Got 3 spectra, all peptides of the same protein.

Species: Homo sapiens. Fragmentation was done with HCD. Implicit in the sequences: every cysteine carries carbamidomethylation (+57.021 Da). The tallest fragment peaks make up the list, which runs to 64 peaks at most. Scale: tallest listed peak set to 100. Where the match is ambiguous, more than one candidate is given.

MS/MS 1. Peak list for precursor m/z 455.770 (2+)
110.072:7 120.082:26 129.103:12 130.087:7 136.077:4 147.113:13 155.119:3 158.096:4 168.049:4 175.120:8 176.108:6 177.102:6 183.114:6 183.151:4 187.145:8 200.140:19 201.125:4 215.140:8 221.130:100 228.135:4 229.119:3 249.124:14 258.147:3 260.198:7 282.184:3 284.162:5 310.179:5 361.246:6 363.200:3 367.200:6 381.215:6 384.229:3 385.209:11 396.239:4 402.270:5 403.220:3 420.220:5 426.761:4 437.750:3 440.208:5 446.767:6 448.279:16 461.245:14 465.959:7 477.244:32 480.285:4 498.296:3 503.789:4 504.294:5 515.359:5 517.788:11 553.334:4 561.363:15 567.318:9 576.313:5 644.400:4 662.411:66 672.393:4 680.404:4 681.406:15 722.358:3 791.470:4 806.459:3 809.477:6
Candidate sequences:
1. TFTLSTIK (prob. 99%)
Peak labels:
ion	m/z
y1	147.113
y2	260.198
y3	361.246
y4	448.279
y5	561.363
y6	662.411
y7	809.477
b2	249.124
y1-H2O	129.103
y1-NH3	130.087
y6-H2O	644.400
y7-H2O	791.470
y7-H2O^2	396.239
a2	221.130
parent-H2O^2	446.767
int. LS-H2O	183.114
int. TL-CO	187.145
int. LS	201.125
int. TL	215.140
int. TLST	403.220
Imm-F	120.082

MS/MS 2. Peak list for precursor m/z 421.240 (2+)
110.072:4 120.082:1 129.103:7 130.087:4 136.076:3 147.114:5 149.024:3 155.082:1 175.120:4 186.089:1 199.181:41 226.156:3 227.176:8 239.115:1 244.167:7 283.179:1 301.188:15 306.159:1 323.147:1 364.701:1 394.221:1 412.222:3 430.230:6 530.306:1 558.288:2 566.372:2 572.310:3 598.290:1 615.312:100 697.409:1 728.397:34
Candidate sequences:
1. LLGQEGPK (prob. 90%)
Peak labels:
ion	m/z
y1	147.114
y2	244.167
y3	301.188
y4	430.230
y5	558.288
y6	615.312
y7	728.397
y7^2	364.701
b2	227.176
y1-H2O	129.103
y1-NH3	130.087
y2-H2O	226.156
y3-H2O	283.179
y4-H2O	412.222
y6-NH3	598.290
a2	199.181
int. GP	155.082
int. GQ	186.089

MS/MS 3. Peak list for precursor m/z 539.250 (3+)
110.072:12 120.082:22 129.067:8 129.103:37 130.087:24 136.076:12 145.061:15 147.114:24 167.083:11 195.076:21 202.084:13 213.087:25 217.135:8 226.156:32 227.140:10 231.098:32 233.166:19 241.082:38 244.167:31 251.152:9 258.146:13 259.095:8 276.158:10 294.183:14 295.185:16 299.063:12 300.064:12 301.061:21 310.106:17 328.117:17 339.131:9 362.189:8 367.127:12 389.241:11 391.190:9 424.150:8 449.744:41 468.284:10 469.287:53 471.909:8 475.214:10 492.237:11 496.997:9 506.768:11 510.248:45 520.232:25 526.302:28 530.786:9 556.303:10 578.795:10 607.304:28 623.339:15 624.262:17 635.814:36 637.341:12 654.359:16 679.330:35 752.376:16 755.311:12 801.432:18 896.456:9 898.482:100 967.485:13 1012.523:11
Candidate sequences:
1. EESGGGSNPFQHLEK (prob. 90%)
Peak labels:
ion	m/z
y1	147.114
y2	276.158
y3	389.241
y4	526.302
y5	654.359
y6	801.432
y7	898.482
y7^2	449.744
y8	1012.523
y8^2	506.768
y10^2	578.795
y11^2	607.304
y12^2	635.814
y13^2	679.330
b2	259.095
y1-H2O	129.103
y1-NH3	130.087
y2-H2O	258.146
y5-NH3	637.341
b2-H2O	241.082
b3-H2O	328.117
a2	231.098
int. SG	145.061
int. SN	202.084
int. HL	251.152
int. PFQH	510.248
int. PFQHLE	752.376
Imm-H	110.072
Imm-F	120.082

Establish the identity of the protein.
Coatomer subunit gamma-1 (COPG1, Q9Y678).

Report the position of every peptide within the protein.
EESGGGSNPFQHLEK (10-24), LLGQEGPK (458-465), TFTLSTIK (788-795).

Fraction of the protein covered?
Sequence coverage: 31/874 residues, 4%.